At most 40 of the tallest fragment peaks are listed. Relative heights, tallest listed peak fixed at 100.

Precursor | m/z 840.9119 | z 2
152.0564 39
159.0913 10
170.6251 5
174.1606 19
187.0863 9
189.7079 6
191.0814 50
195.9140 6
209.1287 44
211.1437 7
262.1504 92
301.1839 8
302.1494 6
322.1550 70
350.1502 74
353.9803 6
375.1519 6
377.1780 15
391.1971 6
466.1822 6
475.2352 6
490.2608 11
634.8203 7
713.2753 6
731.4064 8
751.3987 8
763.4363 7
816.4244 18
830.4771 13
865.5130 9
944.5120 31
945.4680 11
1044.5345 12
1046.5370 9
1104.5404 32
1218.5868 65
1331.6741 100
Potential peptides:
1. YWLNC(+57.02)NVQLIDSR | very strong
PTMs: carbamidomethylation on C5
Theoretical neutral mass: 1679.8090 Da
Error: +0.2 ppm
Backbone bonds with an ion: 9 of 12
Protein: Transcription termination factor 3, mitochondrial (C50F4.12, Q18746)
Position in protein: 250-262
Peak identities: 159.0913 is imm W, 262.1504 is y2, 322.1550 is a2, 350.1502 is b2, 377.1780 is y3, 490.2608 is y4, 731.4064 is y6, 830.4771 is y7, 944.5120 is y8, 1104.5404 is y9, 1218.5868 is y10, 1331.6741 is y11

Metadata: Source species: Caenorhabditis elegans. Sample conditions: material: whole worm lysate, RNA bait pulldown; time: gravid adult; medium: NGM plates with E. coli HB101. The protease here was trypsin. MS instrument: Q Exactive. Note that fragments of known charge are reported as if singly charged.